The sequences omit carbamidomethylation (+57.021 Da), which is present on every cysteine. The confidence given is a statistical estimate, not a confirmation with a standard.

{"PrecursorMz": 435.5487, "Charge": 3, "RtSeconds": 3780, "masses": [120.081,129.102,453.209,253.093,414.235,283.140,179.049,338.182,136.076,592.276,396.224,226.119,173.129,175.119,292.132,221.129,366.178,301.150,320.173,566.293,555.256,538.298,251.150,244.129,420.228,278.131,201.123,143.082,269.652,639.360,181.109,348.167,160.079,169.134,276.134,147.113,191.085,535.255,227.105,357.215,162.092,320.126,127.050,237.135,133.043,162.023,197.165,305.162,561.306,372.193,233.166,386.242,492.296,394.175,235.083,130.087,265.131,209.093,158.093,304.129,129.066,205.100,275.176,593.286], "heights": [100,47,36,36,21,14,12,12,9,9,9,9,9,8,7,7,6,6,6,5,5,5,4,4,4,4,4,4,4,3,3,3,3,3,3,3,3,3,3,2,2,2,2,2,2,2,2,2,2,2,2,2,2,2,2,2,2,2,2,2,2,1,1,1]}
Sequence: SLHDIFGDKIC 0.99
Modifications: only the fixed ones; Elemental formula: C57H89N15O18S; Monoisotopic mass: 1303.6231 Da; Error: +0.9 ppm; Share of listed intensity explained: 62%; Observed mass: 1303.624 Da; Specificity: one end was not made by the enzyme
Peak annotations: 120.081 = F immonium, 453.209 = b4, 253.093 = int(HD), 414.235 = int(GDKI), 179.049 = y1, 338.182 = b3, 592.276 = y5, 173.129 = a2, 292.132 = y2, 366.178 = int(LHD), 301.150 = int(GDK), 320.173 = b3-H2O, 566.293 = b5, 538.298 = a5, 251.150 = int(LH), 244.129 = int(DK), 420.228 = y3, 201.123 = b2, 535.255 = y4, 227.105 = b4^2, 357.215 = int(DKI), 320.126 = int(FGD), 133.043 = C(cam) immonium

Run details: The peptides come from proteins digested with trypsin. These spectra were measured on Q Exactive.